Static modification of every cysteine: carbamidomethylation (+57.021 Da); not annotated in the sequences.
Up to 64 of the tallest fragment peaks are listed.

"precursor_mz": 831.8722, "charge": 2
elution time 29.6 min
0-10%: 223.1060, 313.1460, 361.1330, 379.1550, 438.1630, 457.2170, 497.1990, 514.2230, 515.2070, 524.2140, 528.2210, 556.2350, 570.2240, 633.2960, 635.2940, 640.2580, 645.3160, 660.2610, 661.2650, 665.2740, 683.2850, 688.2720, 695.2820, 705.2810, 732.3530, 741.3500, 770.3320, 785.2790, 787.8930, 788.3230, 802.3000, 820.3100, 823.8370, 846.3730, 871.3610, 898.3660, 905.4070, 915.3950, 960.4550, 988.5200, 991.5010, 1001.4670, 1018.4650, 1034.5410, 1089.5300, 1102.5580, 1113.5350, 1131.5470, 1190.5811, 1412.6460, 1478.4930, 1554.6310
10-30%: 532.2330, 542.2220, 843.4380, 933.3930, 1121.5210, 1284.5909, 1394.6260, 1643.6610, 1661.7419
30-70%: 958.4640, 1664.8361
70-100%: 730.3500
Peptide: SYQYYDLPPMTER - very strong, 99%
Modifications: none
Elemental formula: C75H107N17O24S
Monoisotopic mass: 1661.7396 Da
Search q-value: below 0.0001
Protein: NAD-dependent epimerase/dehydratase domain-containing protein (PDIGIT_LOCUS12182, A0A9W4URJ1)
Protein positions: 374-386
Taxon: Periconia digitata
Measured neutral mass: 1661.730 Da
Order not shown by the fragments: S1-Y2, P9-R13
Annotation:
m/z 730.3500: y6
m/z 958.4640: y8
m/z 1121.5210: y9
m/z 1284.5909: y10
m/z 933.3930: b7
m/z 843.4380: y7
m/z 1394.6260: y11-H2O
m/z 542.2220: b4
m/z 802.3000: b6-H2O
m/z 1412.6460: y11
m/z 379.1550: b3
m/z 915.3950: b7-H2O
m/z 820.3100: b6
m/z 633.2960: y5
m/z 705.2810: b5
m/z 514.2230: a4
m/z 524.2140: b4-H2O
m/z 223.1060: a2

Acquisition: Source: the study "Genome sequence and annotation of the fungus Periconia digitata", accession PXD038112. The sample was prepared from Periconia digitata. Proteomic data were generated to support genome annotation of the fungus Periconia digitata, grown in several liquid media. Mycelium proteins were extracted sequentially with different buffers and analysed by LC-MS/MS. Sample details: strain: Y3 (CNCM I-4278); material: mycelium. Enzyme: trypsin. MS used: timsTOF Pro.